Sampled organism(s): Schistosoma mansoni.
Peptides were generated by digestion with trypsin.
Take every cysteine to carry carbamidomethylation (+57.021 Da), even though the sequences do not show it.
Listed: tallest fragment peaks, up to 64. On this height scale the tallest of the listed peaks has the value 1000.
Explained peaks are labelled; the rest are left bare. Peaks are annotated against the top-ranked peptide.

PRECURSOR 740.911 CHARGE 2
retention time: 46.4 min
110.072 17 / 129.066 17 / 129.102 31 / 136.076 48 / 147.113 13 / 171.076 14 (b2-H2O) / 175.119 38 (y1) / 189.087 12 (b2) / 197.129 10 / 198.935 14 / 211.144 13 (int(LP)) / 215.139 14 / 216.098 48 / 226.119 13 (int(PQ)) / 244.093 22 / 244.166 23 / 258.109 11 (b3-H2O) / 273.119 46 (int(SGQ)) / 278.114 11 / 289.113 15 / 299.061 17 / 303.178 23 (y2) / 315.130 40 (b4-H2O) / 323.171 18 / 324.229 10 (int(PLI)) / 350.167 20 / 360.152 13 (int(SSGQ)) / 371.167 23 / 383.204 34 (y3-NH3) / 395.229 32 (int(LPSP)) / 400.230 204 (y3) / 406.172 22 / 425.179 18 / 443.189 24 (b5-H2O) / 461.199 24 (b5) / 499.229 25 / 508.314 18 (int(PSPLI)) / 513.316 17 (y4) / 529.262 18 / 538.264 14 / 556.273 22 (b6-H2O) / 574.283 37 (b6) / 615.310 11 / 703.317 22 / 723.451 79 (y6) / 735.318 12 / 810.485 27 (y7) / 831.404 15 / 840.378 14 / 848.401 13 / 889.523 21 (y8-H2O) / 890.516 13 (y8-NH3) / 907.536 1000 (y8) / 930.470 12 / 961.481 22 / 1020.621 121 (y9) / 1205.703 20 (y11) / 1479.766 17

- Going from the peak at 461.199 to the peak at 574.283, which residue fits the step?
  The peaks are 113.084 apart, matching leucine or isoleucine (L/I) with residue mass 113.084.

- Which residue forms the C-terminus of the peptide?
  R, that is, arginine.

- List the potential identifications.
    TSSGQLPSPLIPQR (99%)

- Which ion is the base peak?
  You are looking at y8 at m/z 907.536, which corresponds to the last 8 residues (PSPLIPQR), charge 1+.